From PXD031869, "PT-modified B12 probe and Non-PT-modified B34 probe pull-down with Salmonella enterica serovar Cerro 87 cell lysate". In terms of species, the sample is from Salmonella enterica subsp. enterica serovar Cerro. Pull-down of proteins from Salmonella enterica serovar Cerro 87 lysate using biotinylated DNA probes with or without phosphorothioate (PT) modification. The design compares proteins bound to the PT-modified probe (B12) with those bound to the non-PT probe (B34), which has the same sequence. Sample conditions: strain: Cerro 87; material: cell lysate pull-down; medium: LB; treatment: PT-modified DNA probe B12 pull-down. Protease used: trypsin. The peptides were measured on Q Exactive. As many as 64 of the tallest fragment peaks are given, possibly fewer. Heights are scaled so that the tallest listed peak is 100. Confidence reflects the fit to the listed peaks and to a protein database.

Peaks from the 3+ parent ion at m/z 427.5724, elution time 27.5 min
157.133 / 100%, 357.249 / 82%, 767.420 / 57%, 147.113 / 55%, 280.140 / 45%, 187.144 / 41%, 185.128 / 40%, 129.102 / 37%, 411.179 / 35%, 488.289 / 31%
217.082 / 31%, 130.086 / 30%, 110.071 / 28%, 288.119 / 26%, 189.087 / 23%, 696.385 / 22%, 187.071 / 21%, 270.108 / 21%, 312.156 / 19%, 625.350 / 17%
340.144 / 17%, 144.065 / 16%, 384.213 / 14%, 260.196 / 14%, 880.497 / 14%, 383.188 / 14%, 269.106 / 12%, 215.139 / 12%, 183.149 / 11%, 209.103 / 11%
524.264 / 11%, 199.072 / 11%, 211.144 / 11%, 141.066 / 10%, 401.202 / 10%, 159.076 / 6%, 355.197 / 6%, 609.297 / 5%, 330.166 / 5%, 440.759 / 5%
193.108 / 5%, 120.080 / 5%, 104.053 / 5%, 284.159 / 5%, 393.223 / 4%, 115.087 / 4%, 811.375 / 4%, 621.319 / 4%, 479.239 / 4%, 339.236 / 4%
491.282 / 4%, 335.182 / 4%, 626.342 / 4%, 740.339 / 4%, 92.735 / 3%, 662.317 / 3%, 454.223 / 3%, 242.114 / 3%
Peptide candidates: {"LADTIAAHMPLK": "99%"}
Precursor mass error: -0.4 ppm; Backbone bonds with an ion: 10 of 11; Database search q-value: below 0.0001; Order not shown by the fragments: L1-A2
Annotated peaks:
157.133 / 100% a2, 357.249 / 82% y3, 767.420 / 57% y7, 147.113 / 55% y1, 280.140 / 45% int(AAH), 187.144 / 41% int(TI-CO), 185.128 / 40% b2, 129.102 / 37% y1-H2O, 411.179 / 35% int(AAHM), 488.289 / 31% y4
217.082 / 31% int(DT), 130.086 / 30% y1-NH3, 110.071 / 28% imm H, 288.119 / 26% int(ADT), 189.087 / 23% int(DT-CO), 696.385 / 22% y6, 187.071 / 21% int(AD), 270.108 / 21% int(ADT-H2O), 312.156 / 19% int(DTI-H2O), 625.350 / 17% y5
340.144 / 17% int(AHM), 144.065 / 16% n/a, 384.213 / 14% y7²⁺, 260.196 / 14% y2, 880.497 / 14% y8, 383.188 / 14% b4-H2O, 269.106 / 12% int(HM), 215.139 / 12% int(TI), 183.149 / 11% int(PL-CO), 209.103 / 11% int(AH)
524.264 / 11% n/a, 199.072 / 11% int(DT-H2O), 211.144 / 11% int(PL), 141.066 / 10% n/a, 401.202 / 10% b4, 159.076 / 6% int(AD-CO), 355.197 / 6% n/a, 609.297 / 5% n/a, 330.166 / 5% int(DTI), 440.759 / 5% y8²⁺
193.108 / 5% n/a, 120.080 / 5% n/a, 104.053 / 5% imm M, 284.159 / 5% n/a, 393.223 / 4% int(IAAH), 115.087 / 4% n/a, 811.375 / 4% n/a, 621.319 / 4% n/a, 479.239 / 4% int(HMPL), 339.236 / 4% y3-H2O
491.282 / 4% y9²⁺, 335.182 / 4% n/a, 626.342 / 4% n/a, 740.339 / 4% n/a, 92.735 / 3% n/a, 662.317 / 3% n/a, 454.223 / 3% n/a, 242.114 / 3% n/a